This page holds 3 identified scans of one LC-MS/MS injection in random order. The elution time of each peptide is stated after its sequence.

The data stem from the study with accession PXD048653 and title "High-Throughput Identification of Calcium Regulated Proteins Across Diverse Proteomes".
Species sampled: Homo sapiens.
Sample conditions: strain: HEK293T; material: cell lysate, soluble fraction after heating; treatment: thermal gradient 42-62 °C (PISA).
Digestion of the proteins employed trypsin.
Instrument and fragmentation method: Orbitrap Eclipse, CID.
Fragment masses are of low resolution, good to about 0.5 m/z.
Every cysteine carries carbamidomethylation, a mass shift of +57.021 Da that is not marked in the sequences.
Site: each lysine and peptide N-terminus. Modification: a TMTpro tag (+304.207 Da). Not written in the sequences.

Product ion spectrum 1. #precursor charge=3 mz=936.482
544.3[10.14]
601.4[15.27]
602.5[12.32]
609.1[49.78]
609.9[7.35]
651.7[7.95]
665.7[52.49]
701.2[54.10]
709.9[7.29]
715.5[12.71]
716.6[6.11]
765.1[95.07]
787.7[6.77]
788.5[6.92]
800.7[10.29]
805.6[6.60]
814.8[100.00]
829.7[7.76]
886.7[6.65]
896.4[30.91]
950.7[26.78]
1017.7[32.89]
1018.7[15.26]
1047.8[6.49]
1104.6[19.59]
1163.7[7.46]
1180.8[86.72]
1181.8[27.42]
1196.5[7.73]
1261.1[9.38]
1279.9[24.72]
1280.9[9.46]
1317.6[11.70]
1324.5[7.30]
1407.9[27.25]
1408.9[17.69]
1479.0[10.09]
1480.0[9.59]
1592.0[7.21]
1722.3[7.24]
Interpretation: PLSNAYHELAQVYSTNNPSELR, probability 99%
Identified fragments:
b12(2+) 814.8
b11(2+) 765.1
y10 1180.8
b10(2+) 701.2
b9(2+) 665.7
b8(2+) 609.1
y9 1017.7
b13(2+) 896.4
y10 M+1 1181.8
y12 1407.9
b6 950.7
y11 1279.9
y12 M+1 1408.9
y5 601.4
y9 M+1 1018.7
y6 715.5
b21(2+) 1317.6
b7(2+) 544.3
y13 1479.0
y13 M+1 1480.0
y11 M+1 1280.9
b20(2+) 1261.1
y7 829.7
b19(2+) 1196.5
y10-NH3 1163.7
y14 1592.0
b5 787.7
b12-H2O(2+) 805.6
Retention time: 144.7 min

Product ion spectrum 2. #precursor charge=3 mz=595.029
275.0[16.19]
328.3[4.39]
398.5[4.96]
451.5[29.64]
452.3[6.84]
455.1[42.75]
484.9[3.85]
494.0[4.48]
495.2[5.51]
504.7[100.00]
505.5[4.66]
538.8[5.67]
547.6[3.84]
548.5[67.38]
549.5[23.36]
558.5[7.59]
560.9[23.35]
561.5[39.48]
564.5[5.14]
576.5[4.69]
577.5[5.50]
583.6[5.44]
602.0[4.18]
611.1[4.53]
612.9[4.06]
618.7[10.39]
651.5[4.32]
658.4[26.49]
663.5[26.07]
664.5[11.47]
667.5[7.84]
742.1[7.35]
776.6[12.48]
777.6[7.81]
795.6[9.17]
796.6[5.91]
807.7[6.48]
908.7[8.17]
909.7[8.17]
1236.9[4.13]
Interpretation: AAYAGGLVLDPK, probability 90%
Identified fragments:
b8(2+) 504.7
y2 548.5
b7(2+) 455.1
y1 451.5
y3 663.5
y2 M+1 549.5
b9(2+) 560.9
y2(2+) 275.0
y4 776.6
y3 M+1 664.5
b10(2+) 618.7
b6 795.6
b7 908.7
y1 M+1 452.3
b6 M+1 796.6
y6(2+) 495.2
b6(2+) 398.5
Retention time: 89.0 min

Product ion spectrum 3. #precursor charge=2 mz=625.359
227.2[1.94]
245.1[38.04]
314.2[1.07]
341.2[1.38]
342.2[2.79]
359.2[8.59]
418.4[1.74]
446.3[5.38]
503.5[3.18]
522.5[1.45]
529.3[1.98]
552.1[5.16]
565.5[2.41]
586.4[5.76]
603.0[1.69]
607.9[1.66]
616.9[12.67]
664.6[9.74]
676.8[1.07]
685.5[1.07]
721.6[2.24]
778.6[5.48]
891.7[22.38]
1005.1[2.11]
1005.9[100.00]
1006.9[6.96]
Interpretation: IFVGGLNPE, probability 99%
Identified fragments:
b7 1005.9
y2 245.1
b6 891.7
b3 664.6
y3 359.2
b7 M+1 1006.9
y6 586.4
b5 778.6
y3-NH3 342.2
b2 565.5
b4 721.6
b1 418.4
Retention time: 108.8 min